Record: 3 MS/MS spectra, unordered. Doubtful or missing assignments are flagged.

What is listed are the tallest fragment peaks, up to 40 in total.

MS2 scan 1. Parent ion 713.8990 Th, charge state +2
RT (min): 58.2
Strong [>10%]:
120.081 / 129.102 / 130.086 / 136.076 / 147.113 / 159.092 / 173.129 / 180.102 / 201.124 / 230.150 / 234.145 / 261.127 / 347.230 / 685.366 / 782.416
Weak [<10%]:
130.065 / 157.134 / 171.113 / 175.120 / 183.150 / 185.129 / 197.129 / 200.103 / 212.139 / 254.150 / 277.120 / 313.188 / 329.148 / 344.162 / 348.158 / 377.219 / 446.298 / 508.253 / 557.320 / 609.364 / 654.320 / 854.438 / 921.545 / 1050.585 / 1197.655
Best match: TKFEAQIYVLSK, 99%
Cleavages seen: 8 of 11
Peptide ends: one end was not made by the enzyme
Residues whose order the peaks leave open: T1-K2, A5-I7
Annotated peaks: 147.113 = y1 | 234.145 = y2 | 347.230 = y3 | 446.298 = y4 | 609.364 = y5 | 921.545 = y8 | 1050.585 = y9 | 1197.655 = y10 | 230.150 = b2 | 377.219 = b3 | 129.102 = y1-H2O | 130.086 = y1-NH3 | 212.139 = b2-H2O | 313.188 = internal-AQI | 329.148 = internal-EAQ | 348.158 = internal-FEA | 120.081 = immonium F | 136.076 = immonium Y

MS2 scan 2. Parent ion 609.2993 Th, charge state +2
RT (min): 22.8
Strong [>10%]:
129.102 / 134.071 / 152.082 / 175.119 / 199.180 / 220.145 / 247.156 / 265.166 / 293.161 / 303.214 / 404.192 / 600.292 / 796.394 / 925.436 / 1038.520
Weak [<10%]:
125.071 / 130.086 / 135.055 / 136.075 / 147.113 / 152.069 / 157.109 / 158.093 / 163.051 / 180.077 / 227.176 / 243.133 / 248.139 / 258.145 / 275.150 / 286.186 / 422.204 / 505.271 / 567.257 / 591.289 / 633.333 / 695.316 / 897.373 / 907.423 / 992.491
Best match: [+42.0106]-HLEYQSDKR, 80%
Annotated peaks: 175.119 = y1 | 303.214 = y2 | 505.271 = y4 | 633.333 = y5 | 796.394 = y6 | 925.436 = y7 | 1038.520 = y8 | 180.077 = b1 | 293.161 = b2 | 422.204 = b3 | 157.109 = y1-H2O | 158.093 = y1-NH3 | 286.186 = y2-NH3 | 907.423 = y7-H2O | 275.150 = b2-H2O | 404.192 = b3-H2O | 567.257 = b4-H2O | 695.316 = b5-H2O | 897.373 = b7-H2O | 152.082 = a1 | 265.166 = a2 | 600.292 = precursor-H2O 2+ | 243.133 = internal-LE | 136.075 = immonium Y

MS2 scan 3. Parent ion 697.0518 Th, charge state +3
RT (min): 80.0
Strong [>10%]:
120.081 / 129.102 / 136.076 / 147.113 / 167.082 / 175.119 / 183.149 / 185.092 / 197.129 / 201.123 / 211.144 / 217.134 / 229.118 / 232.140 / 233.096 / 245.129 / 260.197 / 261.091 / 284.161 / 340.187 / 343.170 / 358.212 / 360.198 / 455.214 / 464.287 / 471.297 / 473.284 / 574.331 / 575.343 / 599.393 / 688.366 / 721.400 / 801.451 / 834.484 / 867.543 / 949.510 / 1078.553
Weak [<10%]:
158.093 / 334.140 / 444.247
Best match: SDKPFLLPIEDIFTIQGR, 99%
Cleavages seen: 11 of 17
Peptide ends: one end was not made by the enzyme
Residues whose order the peaks leave open: S1-L6, P8-I9
Annotated peaks: 175.119 = y1 | 232.140 = y2 | 360.198 = y3 | 473.284 = y4 | 574.331 = y5 | 721.400 = y6 | 834.484 = y7 | 949.510 = y8 | 1078.553 = y9 | 688.366 = b6 | 801.451 = b7 | 158.093 = y1-NH3 | 343.170 = y3-NH3 | 183.149 = internal-LP-CO | 201.123 = internal-DI-CO | 211.144 = internal-LP | 217.134 = internal-PF-CO | 229.118 = internal-DI | 245.129 = internal-PF | 340.187 = internal-PIE | 358.212 = internal-PFL | 455.214 = internal-PIED | 471.297 = internal-PFLL | 120.081 = immonium F

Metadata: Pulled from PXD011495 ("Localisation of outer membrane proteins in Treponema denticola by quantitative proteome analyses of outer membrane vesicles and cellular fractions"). Source organism: Treponema denticola ATCC 35405. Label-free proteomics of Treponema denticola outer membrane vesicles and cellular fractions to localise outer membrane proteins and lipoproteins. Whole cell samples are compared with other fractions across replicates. Conditions of this sample: strain: ATCC 35405. Digest: trypsin. The instrument was Q Exactive, and the fragmentation method was HCD.